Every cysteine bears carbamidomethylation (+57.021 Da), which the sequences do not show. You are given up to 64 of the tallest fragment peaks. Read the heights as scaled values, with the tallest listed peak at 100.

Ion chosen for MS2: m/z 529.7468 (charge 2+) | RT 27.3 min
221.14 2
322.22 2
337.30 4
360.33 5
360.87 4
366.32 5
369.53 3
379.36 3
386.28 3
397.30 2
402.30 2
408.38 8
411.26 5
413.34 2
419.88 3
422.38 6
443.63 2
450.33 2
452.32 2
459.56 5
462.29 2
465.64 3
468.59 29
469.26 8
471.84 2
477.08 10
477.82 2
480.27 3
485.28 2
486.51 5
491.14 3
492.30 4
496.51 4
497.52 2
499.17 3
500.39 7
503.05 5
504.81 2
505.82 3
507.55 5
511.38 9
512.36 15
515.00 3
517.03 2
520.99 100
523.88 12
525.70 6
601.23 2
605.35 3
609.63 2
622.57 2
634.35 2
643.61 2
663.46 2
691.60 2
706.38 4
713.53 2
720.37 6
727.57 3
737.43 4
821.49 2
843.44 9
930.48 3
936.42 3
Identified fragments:
221.14	y2
322.22	y3
706.38	y6
843.44	y7
930.48	y8
737.43	b6
492.30	b4-NH3
605.35	b5-NH3
720.37	b6-NH3
936.42	b8-NH3
520.99	prec-H2O²⁺
Ranked matches:
#1 QSHRIDTDS | 0.99
Elemental formula: C41H67N15O18 | Theoretical neutral mass: 1057.4789 Da | Mass error: +0.2 ppm | Intensity explained: 38% | Backbone bonds with an ion: 5 of 8 | Protein: DnaJ homolog subfamily C member 11 (DNAJC11, A0A6J0U6S8) | Residues whose order the peaks leave open: R4-D6, D8-S9

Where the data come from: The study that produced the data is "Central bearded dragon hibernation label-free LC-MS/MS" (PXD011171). Sample from Pogona vitticeps. Enzyme: trypsin. Recorded on Orbitrap Fusion Lumos. Fragments were measured at unit resolution, so match them within 0.5 m/z.